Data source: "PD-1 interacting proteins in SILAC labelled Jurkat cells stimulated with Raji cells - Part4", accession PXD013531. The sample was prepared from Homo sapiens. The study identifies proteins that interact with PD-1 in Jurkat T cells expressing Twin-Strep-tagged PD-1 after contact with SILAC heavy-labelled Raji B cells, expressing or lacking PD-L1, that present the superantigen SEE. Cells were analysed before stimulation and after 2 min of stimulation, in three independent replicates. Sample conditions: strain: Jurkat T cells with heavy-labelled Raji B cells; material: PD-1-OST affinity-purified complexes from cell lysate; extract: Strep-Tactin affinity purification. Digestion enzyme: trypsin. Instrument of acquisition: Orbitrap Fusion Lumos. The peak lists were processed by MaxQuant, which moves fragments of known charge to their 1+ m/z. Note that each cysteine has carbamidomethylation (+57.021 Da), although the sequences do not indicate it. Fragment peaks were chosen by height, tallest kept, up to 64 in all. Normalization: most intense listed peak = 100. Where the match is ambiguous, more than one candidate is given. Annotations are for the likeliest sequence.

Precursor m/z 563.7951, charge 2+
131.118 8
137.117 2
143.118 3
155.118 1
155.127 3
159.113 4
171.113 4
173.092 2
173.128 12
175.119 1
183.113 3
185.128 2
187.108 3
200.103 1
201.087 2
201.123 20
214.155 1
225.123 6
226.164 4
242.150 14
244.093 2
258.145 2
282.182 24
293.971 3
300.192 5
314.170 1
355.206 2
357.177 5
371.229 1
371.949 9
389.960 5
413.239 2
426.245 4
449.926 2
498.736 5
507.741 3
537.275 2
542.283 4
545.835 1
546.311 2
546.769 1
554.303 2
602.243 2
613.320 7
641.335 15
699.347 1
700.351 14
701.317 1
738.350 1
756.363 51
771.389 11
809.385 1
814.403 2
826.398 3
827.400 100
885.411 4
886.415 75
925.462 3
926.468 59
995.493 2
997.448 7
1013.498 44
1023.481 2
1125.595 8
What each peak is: 137.117 = y1-H2O+; 143.118 = int VA-CO; 155.127 = y1+; 159.113 = int SV-CO; 171.113 = int VA; 173.092 = int AE-CO; 173.128 = a2+; 183.113 = b2-H2O+; 187.108 = int SV; 200.103 = int QA; 201.087 = int AE; 201.123 = b2+; 226.164 = y2+; 258.145 = int SVA; 282.182 = b3-H2O+; 300.192 = b3+; 355.206 = y3+; 371.229 = b4+; 426.245 = y4+; 498.736 = y10-NH3++; 537.275 = y5-NH3+; 554.303 = y5+; 641.335 = y6+; 738.350 = y7-H2O+; 756.363 = y7+; 809.385 = y8-H2O+; 827.400 = y8+; 926.468 = y9+; 995.493 = y10-H2O+; 1013.498 = y10+
Matches:
* LSVADSQAEAK[+8.0142] (prob. 99%)
Mods: a heavy SILAC label on K11; Chemical formula: C40[13C]6H79N11[15N]2O19; Theoretical neutral mass: 1125.5757 Da; Bonds covered: 10 of 10; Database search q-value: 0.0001; Species: Homo sapiens; Stretches of unproven order: none